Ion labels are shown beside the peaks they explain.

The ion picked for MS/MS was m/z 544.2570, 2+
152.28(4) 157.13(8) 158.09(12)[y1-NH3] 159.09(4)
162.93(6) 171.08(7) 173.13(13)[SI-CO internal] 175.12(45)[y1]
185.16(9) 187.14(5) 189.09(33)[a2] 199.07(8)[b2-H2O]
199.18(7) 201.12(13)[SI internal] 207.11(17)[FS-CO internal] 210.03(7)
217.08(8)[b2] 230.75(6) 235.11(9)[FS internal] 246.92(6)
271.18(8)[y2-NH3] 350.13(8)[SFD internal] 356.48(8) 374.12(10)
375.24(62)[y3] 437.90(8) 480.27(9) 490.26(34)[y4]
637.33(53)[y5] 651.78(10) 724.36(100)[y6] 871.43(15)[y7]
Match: DTFSFDSIR
Certainty: 99%
Formula: C48H70N12O17
Backbone bonds with an ion: 6 of 8
Residues the ladder does not order: D1-T2, S7-I8

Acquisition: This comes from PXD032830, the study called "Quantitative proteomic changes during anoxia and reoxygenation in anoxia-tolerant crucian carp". Conditions of this sample: organism: Carassius carassius. The digestion used trypsin. The instrument was Q Exactive.